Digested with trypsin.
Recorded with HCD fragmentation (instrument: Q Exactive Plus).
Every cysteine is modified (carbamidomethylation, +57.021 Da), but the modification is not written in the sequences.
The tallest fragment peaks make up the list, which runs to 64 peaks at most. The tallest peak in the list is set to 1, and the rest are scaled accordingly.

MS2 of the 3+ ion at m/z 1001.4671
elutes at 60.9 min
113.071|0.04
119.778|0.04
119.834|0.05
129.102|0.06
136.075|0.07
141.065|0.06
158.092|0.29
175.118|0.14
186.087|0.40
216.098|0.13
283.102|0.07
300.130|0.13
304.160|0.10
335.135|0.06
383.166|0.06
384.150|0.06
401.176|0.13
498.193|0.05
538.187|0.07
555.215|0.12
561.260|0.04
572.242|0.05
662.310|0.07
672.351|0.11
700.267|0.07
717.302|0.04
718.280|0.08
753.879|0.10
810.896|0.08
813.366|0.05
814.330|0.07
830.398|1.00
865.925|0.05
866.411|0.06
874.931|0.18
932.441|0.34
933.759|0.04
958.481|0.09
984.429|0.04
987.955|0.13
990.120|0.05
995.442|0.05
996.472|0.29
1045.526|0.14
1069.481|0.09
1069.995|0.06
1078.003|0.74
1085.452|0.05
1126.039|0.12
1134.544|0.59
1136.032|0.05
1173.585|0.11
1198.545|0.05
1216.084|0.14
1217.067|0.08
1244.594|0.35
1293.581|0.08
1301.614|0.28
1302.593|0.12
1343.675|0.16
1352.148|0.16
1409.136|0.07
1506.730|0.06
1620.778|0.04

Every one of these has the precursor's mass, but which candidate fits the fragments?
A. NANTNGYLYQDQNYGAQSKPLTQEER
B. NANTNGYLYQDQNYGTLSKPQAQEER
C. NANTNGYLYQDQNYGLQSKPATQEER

NANTNGYLYQDQNYGLQSKPATQEER (C). Matches among the b and y ions: 24 for A, 23 for B and 28 for C.

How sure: high
Ion assignments: 136.075 is imm(Y); 158.092 is a2; 175.118 is y1; 186.087 is b2; 216.098 is NT internal; 283.102 is b3-NH3; 300.130 is b3; 304.160 is y2; 335.135 is NGY internal; 383.166 is b4-H2O; 384.150 is b4-NH3; 401.176 is b4; 498.193 is b5-NH3; 555.215 is b6-NH3; 561.260 is y4; 572.242 is b6; 662.310 is y5; 672.351 is y12(2+); 717.302 is b7-H2O; 718.280 is b7-NH3; 753.879 is y13(2+); 810.896 is y14(2+); 813.366 is y7-NH3; 830.398 is y7; 865.925 is y15-H2O(2+); 866.411 is y15-NH3(2+); 874.931 is y15(2+); 932.441 is y16(2+); 958.481 is y8; 987.955 is y17-NH3(2+); 996.472 is y17(2+); 1045.526 is y9; 1069.481 is y18-NH3(2+); 1078.003 is y18(2+); 1126.039 is y19-NH3(2+); 1134.544 is y19(2+); 1173.585 is y10; 1216.084 is y20(2+); 1244.594 is y21(2+); 1301.614 is y22(2+); 1343.675 is y12; 1352.148 is y23(2+); 1409.136 is y24(2+); 1506.730 is y13; 1620.778 is y14